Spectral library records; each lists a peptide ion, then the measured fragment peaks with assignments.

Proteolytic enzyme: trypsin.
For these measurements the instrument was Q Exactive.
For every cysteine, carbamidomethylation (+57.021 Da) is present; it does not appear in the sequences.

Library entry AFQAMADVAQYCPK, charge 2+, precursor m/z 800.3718
101.066|48%
105.067|10%
120.081|100% = Imm-F
129.102|12% = y_1-H2O
147.113|14% = y_1
155.082|11%
191.118|81% = a_2
200.104|45% = int. QA
203.086|11% = int. AM
207.099|15%
215.103|9% = int. DV
219.113|42% = b_2
226.156|14% = y_2-H2O
244.166|67% = y_2
274.122|10% = int. AMA
276.135|24% = int. FQ
286.142|14% = int. ADV
314.117|21%
318.112|13% = int. MAD
343.209|16%
347.172|63% = b_3
357.179|14% = int. ADVA
363.168|21% = int. AQY
375.167|12%
404.197|61% = y_3
418.210|27% = b_4
431.189|37%
452.160|9% = int. QYC
500.180|10%
567.261|30% = y_4
661.281|10%
695.320|15% = y_5
766.357|39% = y_6
771.372|11%
865.429|17% = y_7
980.451|27% = y_8
1038.569|13%
1051.490|37% = y_9
1182.532|27% = y_10
1253.564|19% = y_11
Certainty: very high